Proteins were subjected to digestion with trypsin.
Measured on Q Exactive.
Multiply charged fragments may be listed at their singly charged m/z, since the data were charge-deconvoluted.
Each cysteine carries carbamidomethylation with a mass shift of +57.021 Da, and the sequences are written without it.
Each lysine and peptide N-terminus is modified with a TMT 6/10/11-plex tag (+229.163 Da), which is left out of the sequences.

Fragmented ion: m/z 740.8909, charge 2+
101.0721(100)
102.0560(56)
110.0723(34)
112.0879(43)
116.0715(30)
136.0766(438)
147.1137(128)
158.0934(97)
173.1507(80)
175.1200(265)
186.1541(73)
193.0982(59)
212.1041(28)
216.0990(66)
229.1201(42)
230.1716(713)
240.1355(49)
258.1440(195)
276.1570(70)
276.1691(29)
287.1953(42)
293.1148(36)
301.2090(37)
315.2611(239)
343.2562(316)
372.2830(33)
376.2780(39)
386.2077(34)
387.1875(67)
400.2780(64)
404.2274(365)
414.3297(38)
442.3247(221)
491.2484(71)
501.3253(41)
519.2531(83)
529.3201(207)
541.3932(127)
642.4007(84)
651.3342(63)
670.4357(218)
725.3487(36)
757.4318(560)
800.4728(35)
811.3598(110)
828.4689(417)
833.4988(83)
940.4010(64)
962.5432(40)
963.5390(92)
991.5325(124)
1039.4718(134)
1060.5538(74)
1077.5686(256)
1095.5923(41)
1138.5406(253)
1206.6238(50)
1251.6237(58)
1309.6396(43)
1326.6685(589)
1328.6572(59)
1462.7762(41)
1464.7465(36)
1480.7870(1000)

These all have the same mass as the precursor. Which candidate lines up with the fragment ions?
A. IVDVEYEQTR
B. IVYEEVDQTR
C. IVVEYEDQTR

C, sequence IVVEYEDQTR. b and y ions with a match: 8 for A, 10 for B and 15 for C.

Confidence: 90%
Annotated peaks: 1480.7870 = precursor | 230.1716 = tag ion | 136.0766 = immonium Y | 404.2274 = y_3 | 343.2562 = b_1 | 175.1200 = y_1 | 1077.5686 = b_7 | 1138.5406 = y_9 | 315.2611 = a_1 | 442.3247 = b_2 | 670.4357 = b_4 | 1039.4718 = y_8 | 541.3932 = b_3 | 811.3598 = y_6 | 101.0721 = immonium Q | 158.0934 = y_1-NH3 | 833.4988 = b_5 | 519.2531 = y_4 | 491.2484 = VVEY internal | 940.4010 = y_7 | 102.0560 = immonium E | 112.0879 = immonium R-NH3 | 962.5432 = b_6 | 414.3297 = a_2 | 276.1691 = y_2